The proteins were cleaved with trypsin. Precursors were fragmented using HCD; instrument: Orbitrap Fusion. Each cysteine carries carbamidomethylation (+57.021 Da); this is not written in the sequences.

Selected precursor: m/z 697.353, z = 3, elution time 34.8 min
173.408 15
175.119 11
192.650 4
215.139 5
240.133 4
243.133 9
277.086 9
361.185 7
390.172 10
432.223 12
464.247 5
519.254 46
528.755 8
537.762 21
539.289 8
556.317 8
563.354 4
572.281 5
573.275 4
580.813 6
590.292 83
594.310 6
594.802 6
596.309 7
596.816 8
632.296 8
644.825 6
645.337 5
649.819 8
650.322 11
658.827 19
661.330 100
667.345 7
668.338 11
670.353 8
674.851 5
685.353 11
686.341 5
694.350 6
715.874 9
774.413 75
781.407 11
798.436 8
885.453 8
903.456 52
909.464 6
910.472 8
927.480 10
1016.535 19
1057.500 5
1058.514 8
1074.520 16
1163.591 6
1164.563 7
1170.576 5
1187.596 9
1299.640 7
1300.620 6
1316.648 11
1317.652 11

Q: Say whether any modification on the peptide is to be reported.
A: Yes. Modification entry: oxidation on M9.

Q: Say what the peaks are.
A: 175.119 [y1+], 215.139 [int(LE-CO)], 240.133 [b2-NH3+], 243.133 [int(LE)], 277.086 [int(EM[+15.9949])], 361.185 [y3+], 390.172 [int(IEM[+15.9949])], 432.223 [y4+], 464.247 [b8++], 519.254 [y5+], 528.755 [b9-H2O++], 537.762 [b9++], 539.289 [b5-NH3+], 556.317 [b5+], 572.281 [y6-H2O+], 590.292 [y6+], 594.310 [b10++], 649.819 [b11-H2O++], 650.322 [b11-NH3++], 658.827 [b11++], 661.330 [y7+], 667.345 [b6-H2O+], 668.338 [b6-NH3+], 685.353 [b6+], 694.350 [y13-H2O++], 774.413 [y8+], 781.407 [b7-NH3+], 798.436 [b7+], 885.453 [y9-H2O+], 903.456 [y9+], 909.464 [b8-H2O+], 927.480 [b8+], 1016.535 [y10+], 1057.500 [b9-NH3+], 1074.520 [b9+], 1163.591 [y11+], 1170.576 [b10-NH3+], 1187.596 [b10+], 1316.648 [b11+], 1317.652 [b11+ isotope]

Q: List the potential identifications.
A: QKDALEIEM[+15.9949]LELAASAADR
Posterior probability: 99%

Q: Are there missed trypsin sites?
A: Yes, 1: after K2.